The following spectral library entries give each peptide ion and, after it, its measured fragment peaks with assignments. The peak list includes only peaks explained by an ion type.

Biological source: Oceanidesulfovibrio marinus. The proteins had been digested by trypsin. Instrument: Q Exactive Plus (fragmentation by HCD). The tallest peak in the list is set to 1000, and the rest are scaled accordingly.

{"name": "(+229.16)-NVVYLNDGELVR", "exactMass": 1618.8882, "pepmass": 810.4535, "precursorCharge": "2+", "peaks": {"136.075": [713, "immonium Y"], "175.119": [576, "y1"], "230.170": [813, "tag ion"], "344.212": [520, "b1"], "387.271": [186, "y3"], "415.286": [209, "a2"], "443.281": [556, "b2"], "490.266": [112, "VYLN internal"], "542.349": [482, "b3"], "573.335": [1000, "y5"], "705.412": [219, "b4"], "801.941": [294, "precursor-17^2"], "818.497": [168, "b5"], "915.488": [90, "y8"], "1078.551": [226, "y9"], "1177.618": [219, "y10"], "1233.629": [137, "b9"]}}
Confidence: 0.99

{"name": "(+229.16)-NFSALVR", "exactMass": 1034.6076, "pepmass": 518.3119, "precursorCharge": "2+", "peaks": {"120.081": [218, "immonium F"], "158.092": [178, "y1-17"], "175.119": [1000, "y1"], "230.170": [473, "tag ion"], "257.161": [162, "y2-17"], "344.212": [123, "b1"], "649.350": [365, "b4"], "762.434": [451, "b5"], "861.503": [104, "b6"]}}
Confidence: 0.98